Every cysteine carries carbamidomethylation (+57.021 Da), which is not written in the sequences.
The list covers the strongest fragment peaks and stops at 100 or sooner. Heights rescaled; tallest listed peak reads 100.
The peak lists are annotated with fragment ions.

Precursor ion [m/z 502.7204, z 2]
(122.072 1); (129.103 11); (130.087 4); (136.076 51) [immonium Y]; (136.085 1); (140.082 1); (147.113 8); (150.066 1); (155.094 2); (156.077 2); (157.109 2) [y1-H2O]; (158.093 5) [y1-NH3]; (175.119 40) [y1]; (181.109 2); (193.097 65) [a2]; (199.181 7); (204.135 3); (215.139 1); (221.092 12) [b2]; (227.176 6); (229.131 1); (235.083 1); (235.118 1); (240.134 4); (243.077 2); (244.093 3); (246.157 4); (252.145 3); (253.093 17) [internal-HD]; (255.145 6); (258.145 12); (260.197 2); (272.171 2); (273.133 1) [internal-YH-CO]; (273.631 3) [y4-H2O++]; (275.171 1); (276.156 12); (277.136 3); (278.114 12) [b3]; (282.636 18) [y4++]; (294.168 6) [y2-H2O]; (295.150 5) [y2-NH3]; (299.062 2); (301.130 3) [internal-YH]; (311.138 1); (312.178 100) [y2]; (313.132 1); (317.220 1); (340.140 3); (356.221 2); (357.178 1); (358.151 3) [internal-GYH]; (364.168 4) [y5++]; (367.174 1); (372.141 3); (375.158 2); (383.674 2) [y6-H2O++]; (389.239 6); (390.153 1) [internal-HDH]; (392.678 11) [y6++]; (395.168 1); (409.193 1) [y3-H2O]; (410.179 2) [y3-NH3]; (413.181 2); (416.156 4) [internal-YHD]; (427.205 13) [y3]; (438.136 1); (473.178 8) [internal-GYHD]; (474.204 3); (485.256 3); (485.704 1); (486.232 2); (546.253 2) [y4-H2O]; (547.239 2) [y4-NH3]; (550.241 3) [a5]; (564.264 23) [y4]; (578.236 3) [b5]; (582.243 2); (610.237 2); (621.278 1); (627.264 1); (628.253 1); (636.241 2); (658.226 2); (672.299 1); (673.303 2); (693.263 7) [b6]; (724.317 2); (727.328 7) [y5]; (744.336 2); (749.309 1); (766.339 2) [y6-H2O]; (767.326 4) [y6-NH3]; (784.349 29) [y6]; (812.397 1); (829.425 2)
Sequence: GYGYHDHR (99%)
PTMs: none
Elemental formula: C44H57N15O13
Mass error: +0.2 ppm
Observed mass: 1003.426 Da
Residues whose order the peaks leave open: G1-Y2

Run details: Species: Moorella thermoacetica ATCC 39073. Sample details: strain: ATCC 39073. The sample was digested using trypsin. Which instrument and fragmentation? Orbitrap Fusion Lumos and HCD.